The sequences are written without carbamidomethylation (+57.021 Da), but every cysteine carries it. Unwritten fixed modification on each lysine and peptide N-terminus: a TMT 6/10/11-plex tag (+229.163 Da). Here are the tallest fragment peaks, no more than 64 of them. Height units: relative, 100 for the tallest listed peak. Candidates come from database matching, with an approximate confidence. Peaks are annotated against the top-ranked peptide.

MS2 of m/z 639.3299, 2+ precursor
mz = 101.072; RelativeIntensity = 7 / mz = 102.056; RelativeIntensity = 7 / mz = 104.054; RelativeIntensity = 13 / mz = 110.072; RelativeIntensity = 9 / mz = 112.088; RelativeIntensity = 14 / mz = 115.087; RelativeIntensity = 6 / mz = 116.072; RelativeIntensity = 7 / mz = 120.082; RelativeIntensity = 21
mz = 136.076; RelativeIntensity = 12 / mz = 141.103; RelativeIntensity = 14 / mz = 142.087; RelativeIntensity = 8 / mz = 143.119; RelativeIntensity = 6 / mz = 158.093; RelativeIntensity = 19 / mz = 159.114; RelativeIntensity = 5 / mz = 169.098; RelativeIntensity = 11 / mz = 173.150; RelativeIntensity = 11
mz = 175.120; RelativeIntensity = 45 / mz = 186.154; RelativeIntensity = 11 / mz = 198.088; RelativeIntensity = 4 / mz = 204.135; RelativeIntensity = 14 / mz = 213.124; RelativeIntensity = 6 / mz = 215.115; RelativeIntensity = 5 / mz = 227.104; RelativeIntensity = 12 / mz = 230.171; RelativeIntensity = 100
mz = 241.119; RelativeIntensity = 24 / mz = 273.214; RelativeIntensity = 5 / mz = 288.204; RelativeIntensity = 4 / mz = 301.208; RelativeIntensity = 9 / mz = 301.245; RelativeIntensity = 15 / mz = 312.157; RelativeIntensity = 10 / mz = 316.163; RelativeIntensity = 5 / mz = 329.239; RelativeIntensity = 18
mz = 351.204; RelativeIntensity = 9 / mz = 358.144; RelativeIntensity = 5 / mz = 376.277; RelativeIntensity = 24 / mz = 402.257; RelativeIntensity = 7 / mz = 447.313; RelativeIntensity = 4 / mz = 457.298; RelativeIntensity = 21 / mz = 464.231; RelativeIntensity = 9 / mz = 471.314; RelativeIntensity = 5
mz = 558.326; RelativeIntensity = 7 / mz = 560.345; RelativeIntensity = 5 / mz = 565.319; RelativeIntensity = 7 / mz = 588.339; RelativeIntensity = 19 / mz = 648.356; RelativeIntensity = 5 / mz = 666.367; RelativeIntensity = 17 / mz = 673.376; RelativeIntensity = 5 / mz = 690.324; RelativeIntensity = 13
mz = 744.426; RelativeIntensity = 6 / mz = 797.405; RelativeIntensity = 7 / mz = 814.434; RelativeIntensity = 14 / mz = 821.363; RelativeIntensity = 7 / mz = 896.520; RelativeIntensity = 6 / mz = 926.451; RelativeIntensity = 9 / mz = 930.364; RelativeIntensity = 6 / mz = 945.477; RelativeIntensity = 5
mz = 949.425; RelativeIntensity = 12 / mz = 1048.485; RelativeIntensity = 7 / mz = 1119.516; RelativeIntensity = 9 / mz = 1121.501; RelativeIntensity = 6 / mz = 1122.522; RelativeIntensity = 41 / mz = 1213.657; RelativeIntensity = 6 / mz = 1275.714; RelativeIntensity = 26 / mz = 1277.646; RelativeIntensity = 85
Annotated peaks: 175.120 = y1 +R, 464.231 = y4 +MTG, 690.324 = y6 +PE, 821.363 = y7 +M, 949.425 = y8 +Q, 329.239 = b1 +V, 457.298 = b2 +Q, 588.339 = b3 +M, 814.434 = b5 +PE, 945.477 = b6 +M, 158.093 = y1-NH3, 215.115 = y2-NH3, 316.163 = y3-NH3, 797.405 = b5-NH3, 301.245 = a1, 560.345 = a3, 358.144 = internal-MPE, 101.072 = Q immonium, 102.056 = E immonium, 104.054 = M immonium, 112.088 = R-NH3 immonium, 230.171 = intact tag
Candidate: VQMPEMTGR (prob. 99%)
PTMs: only the fixed ones
Molecular formula: C50[13C]4H93N14[15N]O16S2
Explained intensity: 42%
Backbone bonds with an ion: 6 of 8
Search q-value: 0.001
From protein: Tryptophan synthase beta chain (trpB, Q0K8H5)
Protein positions: 217-225
Order not shown by the fragments: P4-E5, T7-G8

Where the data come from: Source organism: Cupriavidus necator H16. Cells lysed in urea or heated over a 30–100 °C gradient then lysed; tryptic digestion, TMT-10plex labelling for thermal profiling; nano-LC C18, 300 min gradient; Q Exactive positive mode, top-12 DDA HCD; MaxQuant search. Conditions of this sample: strain: H16; material: cells. Peptides were generated by digestion with trypsin. Mass spectrometer used: Q Exactive. The software merged each recognised isotope cluster into one peak at charge 1.